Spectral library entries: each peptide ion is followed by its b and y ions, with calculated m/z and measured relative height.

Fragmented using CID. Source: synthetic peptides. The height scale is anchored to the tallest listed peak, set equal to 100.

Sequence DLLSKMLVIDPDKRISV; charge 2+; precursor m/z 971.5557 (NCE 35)
814.478(100) [y7]
602.398(76) [y5]
1128.633(39) [b10]
1042.589(26) [y9]
1141.658(21) [y10]
929.505(20) [y8]
1340.713(19) [b12]
801.454(18) [b7]
900.522(18) [b8]
914.042(18) [y16++]
1254.742(17) [y11]
1013.606(15) [b9]
1385.782(14) [y12]
613.347(13) [b11++]
688.370(10) [b6]
913.016(9) [b16++]
757.442(7) [y13++]
812.958(6) [b14++]
857.500(6) [y15++]
869.500(6) [b15++]
465.256(4) [y8++]
429.234(3) [b4]
474.303(3) [y4]
342.202(2) [b3]
557.329(2) [b5]
1600.909(2) [y14]
693.395(1) [y12++]
717.425(1) [y6]
1225.686(1) [b11]
1468.808(1) [b13]
1513.877(1) [y13]

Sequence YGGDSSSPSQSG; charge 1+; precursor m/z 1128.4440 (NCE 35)
475.215(100) [y5]
966.380(61) [b10]
1053.412(41) [b11]
562.247(27) [y6]
654.237(23) [b7]
736.311(21) [y8]
908.359(17) [y10]
649.279(14) [y7]
838.321(8) [b9]
851.338(7) [y9]
378.162(5) [y4]
965.381(5) [y11]
393.140(3) [b4]
480.173(3) [b5]
751.289(2) [b8]

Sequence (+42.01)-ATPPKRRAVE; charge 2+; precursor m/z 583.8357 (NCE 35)
476.788(100) [y8++]
510.309(85) [b9++]
460.775(69) [b8++]
474.267(38) [y4]
425.256(30) [b7++]
527.312(24) [y9++]
693.404(10) [b6]
758.463(9) [y6]
215.103(8) [b2]
952.569(8) [y8]
428.262(7) [y7++]
855.516(7) [y7]
409.208(6) [b4]
318.166(5) [y3]
630.368(5) [y5]
247.129(2) [y2]
312.155(2) [b3]
347.206(2) [b6++]
379.735(2) [y6++]
315.688(1) [y5++]
537.303(1) [b5]
849.505(1) [b7]
920.542(1) [b8]

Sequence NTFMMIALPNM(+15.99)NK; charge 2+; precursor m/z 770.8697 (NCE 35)
619.287(100) [y5]
732.371(43) [y6]
922.453(37) [b8]
803.408(29) [y7]
713.848(23) [y12++]
738.331(20) [b6]
809.368(20) [b7]
916.492(11) [y8]
1047.533(9) [y9]
625.247(7) [b5]
663.324(6) [y11++]
1178.573(6) [y10]
1280.584(5) [b11]
363.166(4) [b3]
1394.627(4) [b12]
402.208(3) [y7++]
494.207(3) [b4]
522.234(2) [y4]
589.790(2) [y10++]
1019.505(2) [b9]
1325.641(2) [y11]
408.191(1) [y3]